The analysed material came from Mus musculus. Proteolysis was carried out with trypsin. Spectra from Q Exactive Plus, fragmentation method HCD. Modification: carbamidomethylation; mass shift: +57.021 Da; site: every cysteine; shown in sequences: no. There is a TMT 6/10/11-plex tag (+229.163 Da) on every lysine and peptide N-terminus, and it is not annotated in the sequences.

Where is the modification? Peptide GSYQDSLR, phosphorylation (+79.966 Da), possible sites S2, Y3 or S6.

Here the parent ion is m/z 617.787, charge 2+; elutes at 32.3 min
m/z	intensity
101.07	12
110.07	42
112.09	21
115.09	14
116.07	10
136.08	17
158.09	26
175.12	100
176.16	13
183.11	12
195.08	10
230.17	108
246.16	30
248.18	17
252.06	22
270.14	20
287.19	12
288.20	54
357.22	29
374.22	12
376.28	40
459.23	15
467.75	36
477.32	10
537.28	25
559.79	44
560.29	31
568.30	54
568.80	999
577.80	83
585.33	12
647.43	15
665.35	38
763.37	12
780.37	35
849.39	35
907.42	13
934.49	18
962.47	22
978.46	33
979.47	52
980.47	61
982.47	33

Site: S6. Peptide: GSYQDS[Phospho]LR. The fragment evidence, b4 at 665.35 and b5 at 780.37, agrees with S6 but not with Y3. Ion evidence (b2 at 374.22, b4 at 665.35 and b5 at 780.37) fits S6, not S2.

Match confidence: near certain
Assignments: 101.07 is imm(Q) | 112.09 is imm(R-NH3) | 136.08 is imm(Y) | 158.09 is y1-NH3 | 175.12 is y1 | 230.17 is tag ion | 287.19 is b1 | 288.20 is y2 | 357.22 is y3-H3PO4 | 374.22 is b2 | 568.80 is parent-H3PO4^2 | 665.35 is b4 | 763.37 is y6-H3PO4 | 780.37 is b5 | 849.39 is b6-H3PO4